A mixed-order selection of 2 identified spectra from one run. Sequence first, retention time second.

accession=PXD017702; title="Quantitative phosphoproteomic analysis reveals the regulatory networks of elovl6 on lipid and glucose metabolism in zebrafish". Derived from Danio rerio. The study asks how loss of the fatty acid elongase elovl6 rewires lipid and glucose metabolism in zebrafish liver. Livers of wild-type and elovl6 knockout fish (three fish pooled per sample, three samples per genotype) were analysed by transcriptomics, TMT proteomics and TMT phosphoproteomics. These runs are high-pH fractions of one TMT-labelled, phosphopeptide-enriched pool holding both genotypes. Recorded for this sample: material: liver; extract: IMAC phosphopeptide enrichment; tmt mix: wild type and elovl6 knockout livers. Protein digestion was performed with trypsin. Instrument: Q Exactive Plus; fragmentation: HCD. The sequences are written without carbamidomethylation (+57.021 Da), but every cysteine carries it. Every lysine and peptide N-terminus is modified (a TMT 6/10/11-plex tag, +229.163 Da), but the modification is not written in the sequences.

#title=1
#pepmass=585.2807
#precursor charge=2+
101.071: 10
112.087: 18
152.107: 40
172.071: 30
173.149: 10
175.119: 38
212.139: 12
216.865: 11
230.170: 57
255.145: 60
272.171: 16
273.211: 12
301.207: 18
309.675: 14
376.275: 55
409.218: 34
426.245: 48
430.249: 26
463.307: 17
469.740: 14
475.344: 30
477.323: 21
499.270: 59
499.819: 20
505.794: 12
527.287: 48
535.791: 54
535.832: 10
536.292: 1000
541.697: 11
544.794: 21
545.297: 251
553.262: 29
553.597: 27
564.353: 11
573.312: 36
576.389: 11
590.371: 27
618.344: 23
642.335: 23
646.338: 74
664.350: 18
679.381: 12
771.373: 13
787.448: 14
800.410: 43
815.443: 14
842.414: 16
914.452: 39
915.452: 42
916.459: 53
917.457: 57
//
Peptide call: AES[Phospho]FPGPR, 0.99
Matched peaks: 536.29 is p-H3PO4(2+) | 646.34 is b_4-H3PO4 | 255.15 is y_2-NH3 | 499.27 is b_3-H3PO4 | 230.17 is intact tag | 426.25 is y_4 | 800.41 is b_6-H3PO4 | 175.12 is y_1 | 573.31 is y_5 | 409.22 is y_4-NH3 | 430.25 is b_2 | 642.34 is y_6-H3PO4 | 301.21 is b_1 | 112.09 is Imm-R-NH3 | 272.17 is y_2 | 771.37 is y_7-H3PO4 | 273.21 is a_1
tR = 25.2 min

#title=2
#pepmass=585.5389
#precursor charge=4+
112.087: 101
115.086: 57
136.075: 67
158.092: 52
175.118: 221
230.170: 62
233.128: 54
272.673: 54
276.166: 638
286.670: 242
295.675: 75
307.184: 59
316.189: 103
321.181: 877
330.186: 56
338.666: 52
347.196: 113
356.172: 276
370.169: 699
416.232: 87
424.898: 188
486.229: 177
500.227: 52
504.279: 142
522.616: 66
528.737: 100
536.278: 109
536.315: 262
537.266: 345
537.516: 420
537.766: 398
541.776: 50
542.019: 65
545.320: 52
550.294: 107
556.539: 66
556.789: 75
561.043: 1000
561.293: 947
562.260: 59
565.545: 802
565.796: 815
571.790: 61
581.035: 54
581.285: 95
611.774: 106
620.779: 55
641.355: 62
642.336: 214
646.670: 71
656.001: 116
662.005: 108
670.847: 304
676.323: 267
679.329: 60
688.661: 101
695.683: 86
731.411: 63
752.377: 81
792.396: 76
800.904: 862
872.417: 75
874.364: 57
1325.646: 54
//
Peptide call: GERS[Phospho]PYGPSPLGRPSSETR, 0.99
Matched peaks: 561.04 is p-H3PO4(4+) | 561.29 is p-H3PO4(4+) M+1 | 321.18 is b_4-H3PO4(2+) | 800.90 is y_15(2+) | 370.17 is b_4(2+) | 276.17 is y_2 | 670.85 is y_13(2+) | 676.32 is y_6 | 286.67 is b_3(2+) | 175.12 is y_1 | 642.34 is y_12(2+) | 550.29 is y_10(2+) | 611.77 is b_9-H2O(2+) | 112.09 is Imm-R-NH3 | 688.66 is b_17(3+) | 528.74 is b_7(2+) | 581.29 is p-NH3(4+) | 416.23 is b_2 | 752.38 is y_14(2+) | 792.40 is y_15-NH3(2+) | 872.42 is y_8-NH3 | 136.08 is Imm-Y | 641.36 is b_4-H3PO4 | 230.17 is intact tag | 571.79 is b_9-H3PO4(2+) | 620.78 is b_9(2+) | 581.04 is p-H2O(4+) | 158.09 is y_1-NH3 | 338.67 is y_6(2+) | 500.23 is b_6(2+) | 541.78 is y_10-NH3(2+)
tR = 20.8 min